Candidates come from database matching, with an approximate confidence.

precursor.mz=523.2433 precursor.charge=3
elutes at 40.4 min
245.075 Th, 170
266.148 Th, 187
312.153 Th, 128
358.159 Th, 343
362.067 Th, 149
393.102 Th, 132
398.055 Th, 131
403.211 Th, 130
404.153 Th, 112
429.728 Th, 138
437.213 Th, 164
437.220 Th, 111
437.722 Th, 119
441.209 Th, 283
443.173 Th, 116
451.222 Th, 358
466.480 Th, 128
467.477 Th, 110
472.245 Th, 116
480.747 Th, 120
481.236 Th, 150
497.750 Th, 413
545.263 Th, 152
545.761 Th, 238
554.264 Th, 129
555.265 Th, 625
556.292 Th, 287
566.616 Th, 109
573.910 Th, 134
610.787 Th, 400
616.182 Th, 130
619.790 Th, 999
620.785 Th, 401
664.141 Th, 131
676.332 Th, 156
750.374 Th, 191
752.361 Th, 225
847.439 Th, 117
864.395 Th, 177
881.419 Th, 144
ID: ESLEDLMARMKNM (strong)
Elemental formula: C63H110N18O22S3 | Calculated monoisotopic mass: 1566.7204 Da | Mass error: -7.9 ppm | Protein's organism: Mus musculus | Observed mass: 1566.708 Da
Explained peaks: {"int. ED": 245.075, "b3-18": 312.153, "int. LED": 358.159, "y7(2+)": 441.209, "y11(3+)": 451.222, "y8(2+)": 497.750, "y9(2+)": 555.265, "y10-18(2+)": 610.787, "y10(2+)": 619.790, "y11(2+)": 676.332, "y6": 750.374, "y7-17": 864.395, "y7": 881.419}

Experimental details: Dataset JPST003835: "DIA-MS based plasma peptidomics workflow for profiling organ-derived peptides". The sample was taken from Mus musculus. Sample conditions: material: kidney; extract: endogenous peptide extract. A protease was not used on the sample before the peptides were measured. MS/MS acquired on timsTOF HT.